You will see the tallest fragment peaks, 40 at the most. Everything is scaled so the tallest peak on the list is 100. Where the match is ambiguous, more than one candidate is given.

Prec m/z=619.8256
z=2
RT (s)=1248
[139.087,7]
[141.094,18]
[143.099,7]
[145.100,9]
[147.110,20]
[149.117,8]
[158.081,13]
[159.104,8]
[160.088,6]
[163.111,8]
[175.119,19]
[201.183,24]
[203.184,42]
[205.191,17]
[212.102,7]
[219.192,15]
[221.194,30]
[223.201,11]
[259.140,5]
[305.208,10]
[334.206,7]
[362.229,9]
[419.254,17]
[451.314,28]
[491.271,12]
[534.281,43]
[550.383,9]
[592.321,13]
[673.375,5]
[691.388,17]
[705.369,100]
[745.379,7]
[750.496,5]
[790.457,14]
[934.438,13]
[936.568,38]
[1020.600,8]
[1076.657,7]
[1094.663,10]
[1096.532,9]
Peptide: [+304.2054]-NDPNFATR
Estimated probability: 0.95
Competing matches: none
Mods: an iTRAQ 8-plex tag on the N-terminus
Mass error: +0.7 ppm
Matched intensity: 29%
Protein match: cystathionine gamma-lyase (C7M84_006448, A0A423TEZ4)
Order not fixed by the main ion series: P3-N4, F5-T7
Explained peaks:
ion	m/z
y1	175.119
y2-NH3	259.140
b1	419.254
b2	534.281
y6	705.369
b4	745.379

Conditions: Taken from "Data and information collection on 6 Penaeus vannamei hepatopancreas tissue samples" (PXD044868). The sample analysed here came from Penaeus vannamei. Sample conditions: material: hepatopancreas; treatment: white spot syndrome virus infection; time: 12 h post infection. Digestion was done with trypsin. MS/MS acquired on Q Exactive HF.